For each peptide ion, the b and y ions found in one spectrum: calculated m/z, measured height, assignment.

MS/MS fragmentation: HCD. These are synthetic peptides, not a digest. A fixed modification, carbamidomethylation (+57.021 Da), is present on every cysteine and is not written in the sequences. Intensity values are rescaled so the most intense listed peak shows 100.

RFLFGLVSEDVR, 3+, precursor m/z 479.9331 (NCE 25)
605.289 | 100 = y5
734.435 | 87 = b6
621.351 | 52 = b5
704.357 | 27 = y6
274.187 | 21 = y2
518.257 | 15 = y4
833.503 | 11 = b7
389.214 | 10 = y3
352.682 | 9 = y6++
303.148 | 8 = y5++
417.261 | 5 = b3
564.329 | 4 = b4
367.721 | 3 = b6++
175.119 | 2 = y1
311.179 | 2 = b5++
460.771 | 2 = b8++
874.463 | 2 = y8

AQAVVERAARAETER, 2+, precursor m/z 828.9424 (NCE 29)
175.119 | 100 = y1
741.887 | 84 = b14++
530.286 | 32 = y9++
1482.766 | 26 = b14
405.209 | 21 = y3
271.140 | 5 = b3
605.289 | 5 = y5
626.841 | 5 = b12++
1252.676 | 5 = b12

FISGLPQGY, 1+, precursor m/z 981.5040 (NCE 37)
464.214 | 100 = y4
182.081 | 56 = y1
261.160 | 40 = b2
367.161 | 40 = y3
405.213 | 31 = b4
239.103 | 13 = y2
348.192 | 7 = b3
518.297 | 3 = b5
577.298 | 2 = y5

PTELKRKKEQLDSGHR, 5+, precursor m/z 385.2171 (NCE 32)
456.231 | 100 = y4
175.119 | 70 = y1
228.619 | 61 = y4++
571.258 | 61 = y5
369.199 | 59 = y3
312.178 | 48 = y2
156.593 | 41 = y2++
532.309 | 38 = y13+++
185.103 | 19 = y3++
569.329 | 16 = b5
575.324 | 16 = y14+++
286.133 | 12 = y5++
494.615 | 12 = y12+++
684.342 | 12 = y6
489.616 | 10 = b12+++
199.108 | 7 = b2
342.675 | 6 = y6++
451.273 | 6 = b11+++
451.916 | 6 = y11+++
413.579 | 5 = b10+++
619.864 | 4 = b10++
676.406 | 4 = b11++
328.150 | 3 = b3
357.184 | 3 = y9+++
370.893 | 3 = b9+++
491.314 | 2 = b8++
518.626 | 2 = b13+++
555.835 | 2 = b9++
741.418 | 2 = y12++
812.401 | 2 = y7
537.634 | 1 = b14+++
733.920 | 1 = b12++
941.444 | 1 = y8

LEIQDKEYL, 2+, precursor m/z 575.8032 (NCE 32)
243.134 | 100 = b2
667.330 | 26 = y5
908.472 | 26 = y7
856.441 | 24 = b7
795.388 | 23 = y6
132.102 | 21 = y1
552.303 | 14 = y4
295.165 | 13 = y2
1019.504 | 9 = b8
1037.515 | 7 = y8
356.218 | 5 = b3
454.740 | 5 = y7++
599.304 | 4 = b5
727.398 | 4 = b6
484.277 | 2 = b4
398.198 | 1 = y6++

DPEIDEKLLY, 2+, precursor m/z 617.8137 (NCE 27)
342.130 | 100 = b3
940.462 | 73 = b8
182.081 | 72 = y1
780.414 | 61 = y6
1053.546 | 44 = b9
893.498 | 42 = y7
560.300 | 39 = y9++
213.087 | 35 = b2
295.165 | 29 = y2
827.378 | 28 = b7
455.214 | 22 = b4
1022.540 | 19 = y8
470.735 | 15 = b8++
527.277 | 15 = b9++
665.387 | 14 = y5
699.283 | 13 = b6
570.241 | 10 = b5
536.344 | 7 = y4
408.249 | 2 = y3
414.193 | 2 = b7++

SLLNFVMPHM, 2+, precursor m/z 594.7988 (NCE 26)
875.390 | 100 = y7
201.123 | 79 = b2
384.170 | 77 = y3
515.211 | 60 = y4
761.347 | 57 = y6
988.474 | 55 = y8
614.279 | 51 = y5
287.117 | 30 = y2
494.741 | 28 = y8++
314.207 | 24 = b3
575.319 | 14 = b5
428.250 | 12 = b4
674.387 | 9 = b6
438.199 | 3 = y7++

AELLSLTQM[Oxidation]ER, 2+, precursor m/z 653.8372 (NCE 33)
880.419 | 100 = y7
201.087 | 95 = b2
314.171 | 73 = b3
680.303 | 46 = y5
993.503 | 33 = y8
793.387 | 29 = y6
579.255 | 15 = y4
1106.587 | 9 = y9
175.119 | 8 = y1
451.197 | 6 = y3
304.162 | 4 = y2
427.255 | 4 = b4
514.287 | 4 = b5
497.255 | 3 = y8++
340.655 | 2 = y5++
397.197 | 1 = y6++
440.713 | 1 = y7++

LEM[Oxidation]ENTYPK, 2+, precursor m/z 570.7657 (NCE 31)
244.166 | 100 = y2
898.398 | 65 = y7
243.134 | 45 = b2
751.362 | 35 = y6
1027.440 | 24 = y8
407.229 | 20 = y3
622.320 | 18 = y5
147.113 | 13 = y1
449.702 | 9 = y7++
508.277 | 9 = y4
390.169 | 6 = b3
514.224 | 5 = y8++
519.212 | 2 = b4
633.255 | 1 = b5